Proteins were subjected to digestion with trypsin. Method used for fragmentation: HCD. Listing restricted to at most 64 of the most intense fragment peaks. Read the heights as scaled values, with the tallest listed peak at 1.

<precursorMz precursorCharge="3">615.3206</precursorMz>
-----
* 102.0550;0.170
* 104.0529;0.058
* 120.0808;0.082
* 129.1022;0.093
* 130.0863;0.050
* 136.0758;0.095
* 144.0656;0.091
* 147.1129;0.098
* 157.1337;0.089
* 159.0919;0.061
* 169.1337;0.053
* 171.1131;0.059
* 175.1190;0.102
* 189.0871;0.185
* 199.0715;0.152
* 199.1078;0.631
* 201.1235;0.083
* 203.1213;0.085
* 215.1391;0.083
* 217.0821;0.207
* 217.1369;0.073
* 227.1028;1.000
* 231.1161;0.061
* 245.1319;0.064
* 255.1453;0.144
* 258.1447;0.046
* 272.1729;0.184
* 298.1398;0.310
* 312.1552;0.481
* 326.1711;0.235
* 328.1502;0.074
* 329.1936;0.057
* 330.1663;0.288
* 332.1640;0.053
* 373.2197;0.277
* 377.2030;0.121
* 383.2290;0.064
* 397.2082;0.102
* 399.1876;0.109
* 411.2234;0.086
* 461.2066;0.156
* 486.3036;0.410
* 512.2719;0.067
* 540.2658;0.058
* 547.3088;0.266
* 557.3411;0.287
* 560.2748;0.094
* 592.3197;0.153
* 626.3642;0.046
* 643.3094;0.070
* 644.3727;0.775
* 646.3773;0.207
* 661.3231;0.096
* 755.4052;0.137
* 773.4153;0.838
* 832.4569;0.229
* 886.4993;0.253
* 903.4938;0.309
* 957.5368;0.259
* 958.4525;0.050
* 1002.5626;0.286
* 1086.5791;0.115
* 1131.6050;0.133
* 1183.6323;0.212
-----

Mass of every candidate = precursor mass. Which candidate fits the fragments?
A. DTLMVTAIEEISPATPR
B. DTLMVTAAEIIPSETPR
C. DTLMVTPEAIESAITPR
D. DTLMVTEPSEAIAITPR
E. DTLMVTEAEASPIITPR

Option C: DTLMVTPEAIESAITPR. The number of matched b and y ions is 10 for A, 10 for B, 18 for C, 13 for D and 11 for E.

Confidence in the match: near certain, 99%
Annotated peaks:
  227.1028 int. PE
  773.4153 y7
  644.3727 y6
  199.1078 int. TP
  312.1552 b3-H2O
  486.3036 y4
  298.1398 int. PEA
  330.1663 b3
  557.3411 y5
  373.2197 y3
  957.5368 y9
  886.4993 y8
  1183.6323 y11
  217.0821 b2
  189.0871 a2
  272.1729 y2
  102.0550 Imm-E
  461.2066 b4
  592.3197 y11^2
  199.0715 b2-H2O
  255.1453 y2-NH3
  755.4052 y7-H2O
  1086.5791 y10
  399.1876 int. TPEA
  175.1190 y1
  661.3231 b6
  560.2748 b5
  411.2234 int. PEAI
  203.1213 int. MV-CO
  215.1391 int. TL
  201.1235 int. VT
  328.1502 int. TPE
  217.1369 int. LM-CO
  643.3094 b6-H2O
  383.2290 int. AITP
  245.1319 int. LM
  231.1161 int. MV
  171.1131 int. TP-CO
  104.0529 Imm-M
  540.2658 int. PEAIE
  332.1640 int. MVT
  958.4525 b9
  626.3642 y6-H2O